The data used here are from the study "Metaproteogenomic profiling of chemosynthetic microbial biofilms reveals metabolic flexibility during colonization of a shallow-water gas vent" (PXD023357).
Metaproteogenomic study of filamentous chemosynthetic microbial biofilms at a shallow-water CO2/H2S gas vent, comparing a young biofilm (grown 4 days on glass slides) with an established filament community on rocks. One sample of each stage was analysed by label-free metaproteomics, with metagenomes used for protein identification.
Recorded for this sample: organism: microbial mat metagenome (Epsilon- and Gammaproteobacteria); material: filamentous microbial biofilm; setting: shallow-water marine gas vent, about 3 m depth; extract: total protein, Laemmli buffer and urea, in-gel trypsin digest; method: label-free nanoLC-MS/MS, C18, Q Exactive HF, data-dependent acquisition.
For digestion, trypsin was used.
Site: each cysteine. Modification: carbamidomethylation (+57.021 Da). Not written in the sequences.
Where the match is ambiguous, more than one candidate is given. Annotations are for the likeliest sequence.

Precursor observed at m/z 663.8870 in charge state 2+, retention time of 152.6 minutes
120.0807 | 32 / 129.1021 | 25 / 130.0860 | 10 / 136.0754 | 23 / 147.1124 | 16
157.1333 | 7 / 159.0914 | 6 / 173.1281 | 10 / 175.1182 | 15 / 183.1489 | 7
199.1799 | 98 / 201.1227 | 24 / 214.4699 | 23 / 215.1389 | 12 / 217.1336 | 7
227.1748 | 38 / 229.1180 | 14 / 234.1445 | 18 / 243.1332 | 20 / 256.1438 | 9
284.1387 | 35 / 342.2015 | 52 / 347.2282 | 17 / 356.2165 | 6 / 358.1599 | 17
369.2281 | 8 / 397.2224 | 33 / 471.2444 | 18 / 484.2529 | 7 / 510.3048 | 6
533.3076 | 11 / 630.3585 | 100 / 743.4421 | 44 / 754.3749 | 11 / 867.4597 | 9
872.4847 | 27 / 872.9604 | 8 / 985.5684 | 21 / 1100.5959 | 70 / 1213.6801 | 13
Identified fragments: no assignments
Peptide candidates: unknown